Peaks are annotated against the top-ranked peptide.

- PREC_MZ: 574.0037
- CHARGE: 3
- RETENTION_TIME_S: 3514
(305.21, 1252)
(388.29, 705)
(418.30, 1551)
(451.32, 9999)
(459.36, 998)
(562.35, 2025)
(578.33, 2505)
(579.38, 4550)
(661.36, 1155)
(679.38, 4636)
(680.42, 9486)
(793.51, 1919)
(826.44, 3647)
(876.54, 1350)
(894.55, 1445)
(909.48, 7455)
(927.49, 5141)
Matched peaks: y1 451.32; y3 680.42; b5-H2O 909.48; b5 927.49; b3 679.38; y2 579.38; b4 826.44; b2 578.33; y2-NH3 562.35; y4 793.51; b1 418.30; y5 894.55; y5-H2O 876.54; intact tag 305.21; b3-H2O 661.36
Best hit: (+304.21)-LC(+57.02)TFTITQK(+304.21) 0.99
Modified residues: a TMTpro tag on the N-terminus, carbamidomethylation on C2 and a TMTpro tag on K9; Theoretical neutral mass: 1718.9886 Da; Bonds covered: 8 of 8; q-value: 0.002; Observed mass: 1718.989 Da; Residues the ladder does not order: none

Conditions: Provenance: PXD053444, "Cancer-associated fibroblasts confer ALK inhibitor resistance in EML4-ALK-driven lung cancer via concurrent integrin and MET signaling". Species: Homo sapiens. Recorded for this sample: run type: fraction series; extract: whole proteome (no phospho-enrichment); tmt channels: vehicle (DMSO) or ALK inhibitor (AL1), monoculture or coculture with fibroblasts, 4 replicates each; fraction: 03. Proteolytic enzyme: trypsin. Analysis was carried out on Q Exactive.